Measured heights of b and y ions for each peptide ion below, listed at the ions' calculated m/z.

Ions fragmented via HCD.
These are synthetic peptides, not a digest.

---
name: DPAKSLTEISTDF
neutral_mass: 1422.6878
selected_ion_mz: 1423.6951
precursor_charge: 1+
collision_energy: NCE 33
m_z: [213.087,281.113,284.124,382.161,412.219,499.251,582.277,612.335,711.320,713.383,842.425,955.509,1012.483,1042.542,1140.578,1143.589,1211.615,1258.616,1308.668]
int: [569,80,999,50,889,899,100,769,60,440,999,929,80,230,210,270,70,200,460]
ann: ["b2","y2","b3","y3","b4","b5","y5","b6","y6","b7","b8","b9","y9","b10","y10","b11","y11","b12","y12"]

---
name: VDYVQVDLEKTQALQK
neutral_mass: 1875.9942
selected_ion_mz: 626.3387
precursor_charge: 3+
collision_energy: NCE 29
m_z: [147.113,215.103,275.171,378.166,388.255,408.751,459.293,477.234,529.814,587.327,595.309,605.293,636.862,688.399,700.891,750.425,816.494,819.388,831.957,865.952,889.470,945.536,1058.620,1173.647,1272.716,1400.774]
int: [200,787,212,623,118,35,118,82,94,282,24,141,423,235,999,694,188,12,846,24,623,165,94,282,165,59]
ann: ["y1","b2","y2","b3","y3","y7²⁺","y4","b4","y9²⁺","y10²⁺","b10²⁺","b5","y11²⁺","y6","y12²⁺","y13²⁺","y7","b7","y14²⁺","b15²⁺","y15²⁺","y8","y9","y10","y11","y12"]

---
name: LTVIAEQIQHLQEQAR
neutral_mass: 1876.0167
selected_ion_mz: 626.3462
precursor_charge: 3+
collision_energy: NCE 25
m_z: [215.139,314.207,374.215,427.292,441.233,498.329,503.257,505.262,561.804,625.834,631.316,690.355,725.873,744.400,782.416,831.950,881.459,882.474,1009.517]
int: [210,100,20,50,40,20,20,20,50,110,30,260,999,20,869,749,40,200,30]
ann: ["b2","b3","y3","b4","y7²⁺","b5","y4","y8²⁺","y9²⁺","y10²⁺","y5","y11²⁺","y12²⁺","y6","y13²⁺","y14²⁺","y7","y15²⁺","y8"]

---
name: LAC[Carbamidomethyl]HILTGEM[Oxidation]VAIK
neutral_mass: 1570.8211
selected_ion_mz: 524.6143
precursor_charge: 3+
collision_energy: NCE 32
m_z: [147.113,185.128,241.613,260.197,289.173,298.155,331.234,345.159,354.697,382.205,405.221,430.302,432.728,433.731,482.218,498.253,571.770,577.338,595.302,614.342,621.305,694.357,706.380,708.386,729.876,763.402,809.434,864.450,866.455,977.534,995.498,1090.618,1142.533,1227.677,1312.639]
int: [350,290,40,210,20,110,300,70,50,50,40,200,100,30,949,50,140,280,999,280,20,300,170,270,430,689,50,769,90,400,60,150,30,20,20]
ann: ["y1","b2","b4²⁺","y2","y5²⁺","b5²⁺","y3","b3","b6²⁺","y7²⁺","b7²⁺","y4","y8²⁺","b8²⁺","b4","b9²⁺","b10²⁺","y5","b5","y11²⁺","b11²⁺","y12²⁺","y6","b6","y13²⁺","y7","b7","y8","b8","y9","b9","y10","b10","y11","b12"]

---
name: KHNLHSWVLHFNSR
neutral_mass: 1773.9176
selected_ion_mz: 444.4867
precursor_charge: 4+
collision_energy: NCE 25
m_z: [315.677,330.664,376.194,382.533,387.206,428.220,436.741,501.767,503.928,523.262,529.780,549.615,558.309,573.296,641.826,660.321,773.405]
int: [166,166,166,83,83,83,83,125,125,375,83,999,83,583,42,166,83]
ann: ["b5²⁺","y5²⁺","y3","y9³⁺","y6²⁺","y10³⁺","y7²⁺","b8²⁺","y12³⁺","y4","y8²⁺","y13³⁺","b9²⁺","y9²⁺","y10²⁺","y5","y6"]